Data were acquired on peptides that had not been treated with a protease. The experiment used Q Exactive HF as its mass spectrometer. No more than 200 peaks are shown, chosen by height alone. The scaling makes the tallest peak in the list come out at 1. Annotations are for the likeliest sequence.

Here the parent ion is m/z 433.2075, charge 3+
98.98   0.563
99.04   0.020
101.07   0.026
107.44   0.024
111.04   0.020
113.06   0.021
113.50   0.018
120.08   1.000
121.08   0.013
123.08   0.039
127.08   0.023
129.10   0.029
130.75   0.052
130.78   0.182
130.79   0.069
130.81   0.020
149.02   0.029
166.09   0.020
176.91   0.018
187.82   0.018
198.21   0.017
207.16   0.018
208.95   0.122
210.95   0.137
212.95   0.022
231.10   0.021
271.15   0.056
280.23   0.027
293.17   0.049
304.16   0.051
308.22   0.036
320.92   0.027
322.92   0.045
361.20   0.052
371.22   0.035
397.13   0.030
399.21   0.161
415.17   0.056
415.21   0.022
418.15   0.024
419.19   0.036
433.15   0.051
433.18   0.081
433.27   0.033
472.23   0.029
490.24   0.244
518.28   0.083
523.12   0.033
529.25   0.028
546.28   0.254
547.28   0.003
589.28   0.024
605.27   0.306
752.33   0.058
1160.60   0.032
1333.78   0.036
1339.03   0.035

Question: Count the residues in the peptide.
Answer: Length: 9 residues.

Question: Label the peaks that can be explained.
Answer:
m/z 361.20: y(2)+
m/z 490.24: y(3)+
m/z 605.27: y(4)+
m/z 752.33: y(5)+
m/z 271.15: b(2)+
m/z 399.21: b(3)+
m/z 546.28: b(4)+
m/z 472.23: y(3)-H2O+
m/z 127.08: b(2)-H2O++
m/z 529.25: b(4)-NH3+
m/z 371.22: a(3)+
m/z 518.28: a(4)+
m/z 101.07: imm(Q)
m/z 120.08: imm(F)
m/z 121.08: imm(F) M+1
m/z 547.28: b(4)+ M+1

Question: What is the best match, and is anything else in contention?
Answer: {"NRQFFDERW": 0.99}

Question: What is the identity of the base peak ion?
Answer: For m/z 120.08, the assignment is imm(F): the immonium ion of phenylalanine.

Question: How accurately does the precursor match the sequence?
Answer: Calculated m/z 433.2073 implies an error of +0.5 ppm.

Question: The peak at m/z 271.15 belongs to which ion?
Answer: For m/z 271.15, the assignment is b(2)+: the first 2 residues (NR), charge 1+.